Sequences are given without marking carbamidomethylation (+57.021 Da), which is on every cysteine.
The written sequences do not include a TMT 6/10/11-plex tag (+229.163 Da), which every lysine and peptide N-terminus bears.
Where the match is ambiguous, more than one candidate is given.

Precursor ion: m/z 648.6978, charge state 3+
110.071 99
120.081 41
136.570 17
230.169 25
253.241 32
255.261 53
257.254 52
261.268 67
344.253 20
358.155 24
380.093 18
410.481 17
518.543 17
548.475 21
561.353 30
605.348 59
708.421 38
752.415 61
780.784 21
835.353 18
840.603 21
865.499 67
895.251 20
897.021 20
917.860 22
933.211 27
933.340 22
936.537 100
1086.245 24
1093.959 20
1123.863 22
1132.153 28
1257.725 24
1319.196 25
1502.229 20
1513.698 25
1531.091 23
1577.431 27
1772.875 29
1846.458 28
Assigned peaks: 561.353 y3 +GQK, 708.421 y4 +F, 605.348 b3 +LFD, 752.415 b4 +F, 865.499 b5 +L, 936.537 b6 +A, 110.071 immonium H, 120.081 immonium F, 230.169 intact tag
Candidates:
#1 LFDFLAHYFGQK (uncertain, 50%)
#2 LFDFIAHYFGQK (uncertain, 50%)
Leucine and isoleucine cannot be told apart here.
Precursor neutral mass: 1943.072 Da

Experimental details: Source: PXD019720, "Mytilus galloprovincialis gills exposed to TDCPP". The biological material was derived from Mytilus galloprovincialis. Recorded for this sample: run type: fraction series; material: gills; mixed conditions: control, solvent control (acetone) and TDCPP 10 µg/L at 7 and 28 days; extract: high pH reversed-phase peptide fraction; fraction: fraction 8. Proteolytic enzyme: trypsin. Spectra from LTQ Orbitrap Elite.